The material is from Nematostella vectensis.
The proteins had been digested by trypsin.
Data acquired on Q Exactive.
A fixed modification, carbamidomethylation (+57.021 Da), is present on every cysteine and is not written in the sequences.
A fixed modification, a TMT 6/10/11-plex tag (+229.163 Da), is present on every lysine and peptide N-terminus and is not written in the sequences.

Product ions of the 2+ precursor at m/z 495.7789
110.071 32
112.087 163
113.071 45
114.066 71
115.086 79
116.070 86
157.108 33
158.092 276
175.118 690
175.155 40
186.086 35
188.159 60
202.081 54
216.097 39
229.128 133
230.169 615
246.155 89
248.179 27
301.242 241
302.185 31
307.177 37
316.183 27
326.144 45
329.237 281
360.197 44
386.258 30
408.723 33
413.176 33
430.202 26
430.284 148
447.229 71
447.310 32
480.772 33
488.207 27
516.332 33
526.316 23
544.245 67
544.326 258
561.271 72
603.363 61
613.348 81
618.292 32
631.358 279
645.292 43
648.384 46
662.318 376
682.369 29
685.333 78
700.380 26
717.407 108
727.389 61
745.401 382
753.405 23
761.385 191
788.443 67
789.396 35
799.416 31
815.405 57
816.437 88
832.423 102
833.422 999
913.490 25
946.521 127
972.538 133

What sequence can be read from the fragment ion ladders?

Precursor m/z = 495.7789, charge = 2+, neutral mass = 989.543 Da.

y ions: C-terminus first, starting mass water plus a proton (19.018):
y1 175.118: +156.100 = R
y2 246.155: +71.037 = A
y3 360.197: +114.042 = N
y4 447.229: +87.032 = S
y5 561.271: +114.042 = N
y6 662.318: +101.047 = T
The gap from the last y ion to the whole peptide (MH+) is 328.23, which corresponds to V with the terminal +229.16

b-ion ladder, read starting at the N-terminus, from a single proton (1.007):
b1 329.237: +328.230 = V with the terminal +229.16
b2 430.284: +101.047 = T
b3 544.326: +114.042 = N
b4 631.358: +87.032 = S
b5 745.401: +114.043 = N
b6 816.437: +71.036 = A
Delta (MH+ - H2O - last b): 156.10 = R

The matching sequence is VTNSNAR, which has a calculated mass of 989.546 Da.

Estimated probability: 0.99
Annotation: 112.087 R-NH3 immonium, 157.108 y(1)-H2O, 158.092 y(1)-NH3, 175.118 y(1), 186.086 int NA, 202.081 int NS, 216.097 int TN, 229.128 y(2)-NH3, 230.169 whole tag, 246.155 y(2), 301.242 a(1), 329.237 b(1), 360.197 y(3), 430.202 y(4)-NH3, 430.284 b(2), 447.229 y(4), 516.332 a(3), 526.316 b(3)-H2O, 544.245 y(5)-NH3, 544.326 b(3), 561.271 y(5), 603.363 a(4), 613.348 b(4)-H2O, 631.358 b(4), 645.292 y(6)-NH3, 662.318 y(6), 717.407 a(5), 727.389 b(5)-H2O, 745.401 b(5), 788.443 a(6), 799.416 b(6)-NH3, 816.437 b(6)